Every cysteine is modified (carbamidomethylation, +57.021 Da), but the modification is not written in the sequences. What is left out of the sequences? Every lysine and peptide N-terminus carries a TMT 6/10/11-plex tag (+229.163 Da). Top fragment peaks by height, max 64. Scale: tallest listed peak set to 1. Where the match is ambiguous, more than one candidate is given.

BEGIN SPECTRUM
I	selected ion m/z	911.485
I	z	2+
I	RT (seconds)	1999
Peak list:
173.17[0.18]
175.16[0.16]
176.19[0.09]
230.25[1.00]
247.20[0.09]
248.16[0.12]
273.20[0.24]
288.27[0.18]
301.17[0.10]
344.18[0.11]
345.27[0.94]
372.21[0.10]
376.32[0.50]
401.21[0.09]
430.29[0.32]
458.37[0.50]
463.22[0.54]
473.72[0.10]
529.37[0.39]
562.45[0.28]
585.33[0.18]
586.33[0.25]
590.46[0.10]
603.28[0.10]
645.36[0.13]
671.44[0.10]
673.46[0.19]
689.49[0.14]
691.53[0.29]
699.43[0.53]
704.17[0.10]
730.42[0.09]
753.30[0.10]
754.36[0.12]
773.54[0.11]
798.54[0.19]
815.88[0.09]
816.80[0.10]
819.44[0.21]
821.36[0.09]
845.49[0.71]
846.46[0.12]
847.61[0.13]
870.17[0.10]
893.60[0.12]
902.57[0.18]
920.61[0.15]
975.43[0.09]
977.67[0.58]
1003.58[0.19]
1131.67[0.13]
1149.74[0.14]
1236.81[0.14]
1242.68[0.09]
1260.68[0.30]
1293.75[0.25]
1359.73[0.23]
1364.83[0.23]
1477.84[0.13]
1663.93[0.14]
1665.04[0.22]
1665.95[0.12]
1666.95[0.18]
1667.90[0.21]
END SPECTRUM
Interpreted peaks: b1 (345.27), b7 (845.49), y7 (977.67), y2 (463.22), b2 (458.37), y1 (376.32), b3 (529.37), a2 (430.29), b11 (1260.68), y4 (691.53), y3 (562.45), b4 (586.33), y11 (1293.75), y12 (1364.83), b12 (1359.73), y5 (819.44), b5 (673.46), b9 (1003.58), y6 (920.61), y9 (1149.74), y10 (1236.81), y13 (1477.84), b10 (1131.67), a5 (645.36), b7 M+1 (846.46), b6 (730.42), b11-H2O (1242.68)
Top hit: DIAGSGDGTQEVSK
Probability correct: 0.99
Modifications: only the fixed ones; Formula: C70[13C]8H130N18[15N]2O29; Theoretical neutral mass: 1820.9522 Da; Explained intensity: 57%; Bonds covered: 13 of 13; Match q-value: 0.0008; Protein: SAFB-like transcription modulator (SLTM, Q9NWH9); Protein's organism: Homo sapiens; Measured neutral mass: 1820.955 Da; Order taken from the database: none

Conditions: The sample originates from Homo sapiens. Digestion protease: trypsin. MS instrument: Orbitrap Fusion | fragmentation: HCD. Fragment tolerance: 0.5 m/z.